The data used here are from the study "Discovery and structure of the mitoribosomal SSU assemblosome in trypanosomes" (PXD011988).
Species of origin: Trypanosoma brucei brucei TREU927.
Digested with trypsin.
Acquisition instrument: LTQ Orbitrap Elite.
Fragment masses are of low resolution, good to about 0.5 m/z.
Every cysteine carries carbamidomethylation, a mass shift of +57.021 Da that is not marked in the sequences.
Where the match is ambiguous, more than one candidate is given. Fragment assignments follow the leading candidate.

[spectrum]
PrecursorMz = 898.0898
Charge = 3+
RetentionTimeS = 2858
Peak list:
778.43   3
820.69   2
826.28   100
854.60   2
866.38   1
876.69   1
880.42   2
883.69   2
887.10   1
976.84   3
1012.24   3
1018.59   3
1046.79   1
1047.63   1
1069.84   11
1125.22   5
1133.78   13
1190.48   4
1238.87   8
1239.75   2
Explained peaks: 826.28 y22+++; 1133.78 y20++; 1069.84 y19++; 1238.87 y22++; 1190.48 y21++; 1012.24 y18++; 976.84 y17++; 854.60 y15++
Proposed peptide: DTPIQDADEATYDREAEQAVLVDK
Certainty: 0.90
Theoretical neutral mass: 2691.2511 Da
Precursor mass error: -1.3 ppm
Explained intensity: 86%
Bond coverage: 7 of 23
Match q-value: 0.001
Taxon: Trypanosoma brucei
Observed mass: 2691.248 Da
Order not fixed by the main ion series: D1-T2, D8-E9, A10-K24